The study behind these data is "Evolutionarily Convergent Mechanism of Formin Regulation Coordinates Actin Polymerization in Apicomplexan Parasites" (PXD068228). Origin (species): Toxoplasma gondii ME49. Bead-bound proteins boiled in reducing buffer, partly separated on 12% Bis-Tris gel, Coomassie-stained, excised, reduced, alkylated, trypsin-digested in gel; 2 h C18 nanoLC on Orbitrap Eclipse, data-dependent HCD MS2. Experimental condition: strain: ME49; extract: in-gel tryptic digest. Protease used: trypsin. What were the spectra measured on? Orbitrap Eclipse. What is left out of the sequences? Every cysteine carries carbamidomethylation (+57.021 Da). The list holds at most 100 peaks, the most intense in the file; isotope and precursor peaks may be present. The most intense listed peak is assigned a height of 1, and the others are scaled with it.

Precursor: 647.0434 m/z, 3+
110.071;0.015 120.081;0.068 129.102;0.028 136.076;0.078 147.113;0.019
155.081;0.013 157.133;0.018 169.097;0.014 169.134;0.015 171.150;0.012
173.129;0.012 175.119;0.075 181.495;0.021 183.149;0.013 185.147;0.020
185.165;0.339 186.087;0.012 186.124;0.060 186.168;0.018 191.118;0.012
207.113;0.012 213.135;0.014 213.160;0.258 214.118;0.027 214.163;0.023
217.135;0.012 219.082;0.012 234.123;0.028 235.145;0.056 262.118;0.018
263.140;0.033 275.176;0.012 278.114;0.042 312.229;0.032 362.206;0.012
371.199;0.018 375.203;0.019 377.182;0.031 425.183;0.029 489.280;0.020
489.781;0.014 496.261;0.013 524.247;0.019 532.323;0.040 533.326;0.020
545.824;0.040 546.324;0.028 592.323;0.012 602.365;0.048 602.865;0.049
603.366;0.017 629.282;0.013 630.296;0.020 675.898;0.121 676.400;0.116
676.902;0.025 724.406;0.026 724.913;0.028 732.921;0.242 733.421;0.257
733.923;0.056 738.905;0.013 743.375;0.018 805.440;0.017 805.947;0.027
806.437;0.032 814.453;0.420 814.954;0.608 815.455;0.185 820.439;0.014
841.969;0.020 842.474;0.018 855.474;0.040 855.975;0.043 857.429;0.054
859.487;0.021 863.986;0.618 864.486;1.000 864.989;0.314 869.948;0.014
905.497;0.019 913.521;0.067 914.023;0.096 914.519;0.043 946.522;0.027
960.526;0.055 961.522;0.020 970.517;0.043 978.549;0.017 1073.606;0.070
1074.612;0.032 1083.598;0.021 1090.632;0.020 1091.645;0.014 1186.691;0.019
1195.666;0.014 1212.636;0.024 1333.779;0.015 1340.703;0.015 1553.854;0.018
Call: LVVYNFILTTSRPFLR - 99%
Mods: none; Calculated mass: 1938.1091 Da; Precursor error: -0.4 ppm; Bond coverage: 10 of 15; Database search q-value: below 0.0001; From protein: Helicase associated domain (Ha2) protein (TGME49_295070, A0A125YVK6); Position in protein: 1424-1439; Precursor neutral mass: 1938.108 Da
Marked peaks: 864.486 = y14²⁺ 13C, 863.986 = y14²⁺, 814.954 = y13²⁺ 13C, 814.453 = y13²⁺, 185.165 = a2, 864.989 = y14²⁺ 13C2, 213.160 = b2, 733.421 = y12²⁺ 13C, 732.921 = y12²⁺, 815.455 = y13²⁺ 13C2, 675.898 = y11²⁺, 676.400 = y11²⁺ 13C, 914.023 = y15²⁺ 13C, 136.076 = immonium Y, 175.119 = y1, 1073.606 = y9-NH3, 120.081 = immonium F, 913.521 = y15²⁺, 733.923 = y12²⁺ 13C2, 235.145 = int(VY-CO), 960.526 = y8-NH3, 602.865 = y10²⁺ 13C, 602.365 = y10²⁺, 914.519 = y15²⁺ 13C2, 855.975 = y14-NH3²⁺ 13C, 278.114 = int(YN), 545.824 = y9²⁺, 855.474 = y14-NH3²⁺, 532.323 = y4, 263.140 = int(VY), 1074.612 = y9-NH3 13C, 312.229 = b3, 377.182 = int(VYN), 425.183 = int(YNF), 546.324 = y9²⁺ 13C, 234.123 = int(NF-CO), 724.913 = y12-NH3²⁺ 13C, 805.947 = y13-H2O²⁺ 13C, 724.406 = y12-NH3²⁺, 676.902 = y11²⁺ 13C2, 214.163 = b2 13C, 859.487 = y7-NH3, 489.280 = y8²⁺, 533.326 = y4 13C, 1090.632 = y9, 961.522 = y8-NH3 13C, 1186.691 = y10-NH3, 524.247 = int(VYNF), 375.203 = int(NFI), 186.168 = a2 13C, 262.118 = int(NF), 805.440 = y13-H2O²⁺, 603.366 = y10²⁺ 13C2, 489.781 = y8²⁺ 13C, 362.206 = int(VVY)